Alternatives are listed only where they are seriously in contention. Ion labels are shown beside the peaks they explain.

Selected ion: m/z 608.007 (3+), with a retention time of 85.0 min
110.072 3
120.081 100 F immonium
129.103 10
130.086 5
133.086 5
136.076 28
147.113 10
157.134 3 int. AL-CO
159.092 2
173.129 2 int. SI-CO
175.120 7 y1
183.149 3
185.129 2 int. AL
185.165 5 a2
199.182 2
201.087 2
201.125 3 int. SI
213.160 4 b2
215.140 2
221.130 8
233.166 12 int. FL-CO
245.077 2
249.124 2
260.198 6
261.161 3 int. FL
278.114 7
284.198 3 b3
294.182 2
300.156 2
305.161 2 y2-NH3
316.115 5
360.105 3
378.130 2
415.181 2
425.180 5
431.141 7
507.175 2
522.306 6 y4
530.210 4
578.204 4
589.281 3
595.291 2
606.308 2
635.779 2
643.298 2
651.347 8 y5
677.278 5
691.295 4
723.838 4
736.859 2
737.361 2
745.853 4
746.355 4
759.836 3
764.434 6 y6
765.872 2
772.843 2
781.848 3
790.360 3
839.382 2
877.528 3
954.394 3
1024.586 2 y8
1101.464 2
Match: LVALGGTDAFLLESIFR (high)
Mods: none | Explained intensity: 47% | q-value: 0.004 | Residues whose order the peaks leave open: L1-V2, L4-A9, F10-L11, S14-F16

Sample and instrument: The digest was prepared with trypsin. Fragmentation type: HCD.